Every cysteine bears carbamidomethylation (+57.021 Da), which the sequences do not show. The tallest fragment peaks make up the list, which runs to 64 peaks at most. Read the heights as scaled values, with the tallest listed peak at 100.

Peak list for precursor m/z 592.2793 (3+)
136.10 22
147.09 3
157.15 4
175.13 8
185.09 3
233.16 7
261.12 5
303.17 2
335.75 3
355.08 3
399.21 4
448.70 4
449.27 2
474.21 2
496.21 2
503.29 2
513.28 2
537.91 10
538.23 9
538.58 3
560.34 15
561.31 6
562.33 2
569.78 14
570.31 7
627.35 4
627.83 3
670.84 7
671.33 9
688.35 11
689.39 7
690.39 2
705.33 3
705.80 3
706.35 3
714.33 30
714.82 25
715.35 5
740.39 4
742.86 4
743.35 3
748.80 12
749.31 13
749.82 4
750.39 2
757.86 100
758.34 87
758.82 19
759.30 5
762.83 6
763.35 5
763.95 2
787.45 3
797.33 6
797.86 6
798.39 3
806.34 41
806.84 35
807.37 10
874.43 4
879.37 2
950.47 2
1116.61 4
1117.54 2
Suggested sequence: YPSSSDLESVQGSLQR and a sodium ion in place of a proton (+21.982 Da), position not fixed by the fragments (fairly confident)
Source protein: Phycobilisome protein (Tery_0983, Q117G1); Protein positions: 18-33; Taxon: Trichodesmium erythraeum; Observed mass: 1773.816 Da
Peaks accounted for:
136.10 imm Y
157.15 y1-H2O
175.13 y1
233.16 a2
261.12 b2
303.17 y2
399.21 y3-NH3
503.29 y4
513.28 y9^2
560.34 y5
561.31 y5 M+1
569.78 y10^2
627.35 y11^2
670.84 y12^2
688.35 y6
714.33 y13^2
748.80 y14-H2O^2
757.86 y14^2
787.45 y7
806.34 y15^2
874.43 y8

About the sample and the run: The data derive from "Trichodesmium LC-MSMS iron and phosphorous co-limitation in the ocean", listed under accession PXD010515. The sample under study is from Trichodesmium erythraeum IMS101. Conditions of this sample: strain: IMS101. For digestion, trypsin was used. Instrument of acquisition: Orbitrap Fusion. Fragments were measured at unit resolution, so match them within 0.5 m/z.